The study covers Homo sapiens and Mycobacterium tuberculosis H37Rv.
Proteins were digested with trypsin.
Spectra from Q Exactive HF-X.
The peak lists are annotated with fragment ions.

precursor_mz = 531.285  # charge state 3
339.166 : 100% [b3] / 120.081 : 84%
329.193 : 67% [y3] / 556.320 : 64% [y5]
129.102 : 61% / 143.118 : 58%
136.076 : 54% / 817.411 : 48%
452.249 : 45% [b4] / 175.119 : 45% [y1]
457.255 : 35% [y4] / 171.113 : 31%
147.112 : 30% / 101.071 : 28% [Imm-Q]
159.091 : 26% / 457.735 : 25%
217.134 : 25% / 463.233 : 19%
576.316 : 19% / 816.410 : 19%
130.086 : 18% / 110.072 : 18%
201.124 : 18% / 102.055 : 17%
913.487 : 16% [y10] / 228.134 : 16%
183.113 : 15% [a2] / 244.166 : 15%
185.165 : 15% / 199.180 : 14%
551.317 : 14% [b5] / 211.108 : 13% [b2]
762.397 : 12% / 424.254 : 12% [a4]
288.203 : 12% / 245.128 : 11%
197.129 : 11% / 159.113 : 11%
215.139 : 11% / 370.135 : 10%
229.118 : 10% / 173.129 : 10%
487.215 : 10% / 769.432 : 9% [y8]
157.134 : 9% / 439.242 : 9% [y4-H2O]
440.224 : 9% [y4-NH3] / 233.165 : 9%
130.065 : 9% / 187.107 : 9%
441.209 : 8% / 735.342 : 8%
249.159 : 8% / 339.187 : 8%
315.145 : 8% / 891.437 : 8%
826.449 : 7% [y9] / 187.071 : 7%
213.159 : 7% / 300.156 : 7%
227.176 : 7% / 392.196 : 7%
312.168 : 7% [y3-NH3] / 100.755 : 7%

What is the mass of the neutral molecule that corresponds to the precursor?
Computed: 1590.833 Da. Method: (m/z − 1.00728) × 3.

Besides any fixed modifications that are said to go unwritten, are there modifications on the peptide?
Yes, cyclisation to pyroglutamate on the N-terminus.

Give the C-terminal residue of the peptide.
R = arginine.

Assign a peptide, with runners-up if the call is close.
[Gln->pyro-Glu]-QVQLVQSGGGVVQPGR
Certainty: fairly high

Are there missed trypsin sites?
Zero.

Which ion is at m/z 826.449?
m/z 826.449 corresponds to y9, i.e. the last 9 residues (GGGVVQPGR), charge 1+.